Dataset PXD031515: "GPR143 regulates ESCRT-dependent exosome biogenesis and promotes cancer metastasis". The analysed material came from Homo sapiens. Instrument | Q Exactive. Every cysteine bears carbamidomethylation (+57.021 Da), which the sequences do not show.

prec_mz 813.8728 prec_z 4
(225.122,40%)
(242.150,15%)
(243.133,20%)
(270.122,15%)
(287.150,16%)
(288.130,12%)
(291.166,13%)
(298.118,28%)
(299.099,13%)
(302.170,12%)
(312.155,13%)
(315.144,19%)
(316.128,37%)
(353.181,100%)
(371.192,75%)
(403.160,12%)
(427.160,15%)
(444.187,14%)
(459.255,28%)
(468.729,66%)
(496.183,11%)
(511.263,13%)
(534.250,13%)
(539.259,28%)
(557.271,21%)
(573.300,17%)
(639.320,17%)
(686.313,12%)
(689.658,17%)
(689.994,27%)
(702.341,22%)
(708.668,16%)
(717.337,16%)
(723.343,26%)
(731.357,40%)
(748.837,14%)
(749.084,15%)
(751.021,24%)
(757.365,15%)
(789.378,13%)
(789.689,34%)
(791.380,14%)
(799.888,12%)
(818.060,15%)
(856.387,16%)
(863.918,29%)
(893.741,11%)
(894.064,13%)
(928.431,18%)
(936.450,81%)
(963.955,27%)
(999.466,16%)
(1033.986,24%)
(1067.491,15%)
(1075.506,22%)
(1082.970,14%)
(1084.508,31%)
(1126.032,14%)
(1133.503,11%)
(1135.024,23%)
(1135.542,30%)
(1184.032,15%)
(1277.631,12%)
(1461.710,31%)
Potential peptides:
1. EIQWESLTTS[+79.9663]AAEGAHPSPLMPHENPASGK, high, 90%
2. EIQWESLTT[+79.9663]SAAEGAHPSPLMPHENPASGK, very low, 5%
Mods: phosphorylation on S10
Error: +0.8 ppm
Bonds covered: 20 of 29
Protein: G-protein coupled receptor 143 (GPR143, P51810)
Fragment annotation (first sequence): 353.18 [b_3-H2O] | 936.45 [y_9] | 371.19 [b_3] | 468.73 [y_9++] | 731.36 [y_14++] | 225.12 [b_2-H2O] | 316.13 [internal WE] | 789.69 [y_23+++] | 1461.71 [y_14] | 1135.54 [y_23-H3PO4++ isotope] | 863.92 [y_17++] | 539.26 [b_4-H2O] | 459.26 [y_5] | 298.12 [internal WE-H2O] | 963.96 [y_19++] | 1033.99 [y_21-H3PO4++] | 1135.02 [y_23-H3PO4++] | 702.34 [y_7] | 557.27 [b_4] | 243.13 [b_2] | 315.14 [internal QW] | 928.43 [y_18++] | 573.30 [y_6] | 639.32 [y_12++] | 287.15 [y_6++] | 999.47 [y_20++] | 856.39 [y_25+++] | 242.15 [internal IQ] | 1067.49 [y_10] | 1184.03 [y_23++] | 1082.97 [y_21++] | 444.19 [internal QWE] | 791.38 [y_15-NH3++] | 894.06 [b_24+++] | 291.17 [y_3] | 789.38 [precursor-H3PO4++++] | 534.25 [y_10++] | 1277.63 [y_12] | 403.16 [internal WES] | 686.31 [b_5] | 288.13 [internal WE-CO] | 302.17 [internal SLT] | 799.89 [y_15++] | 1133.50 [y_22++]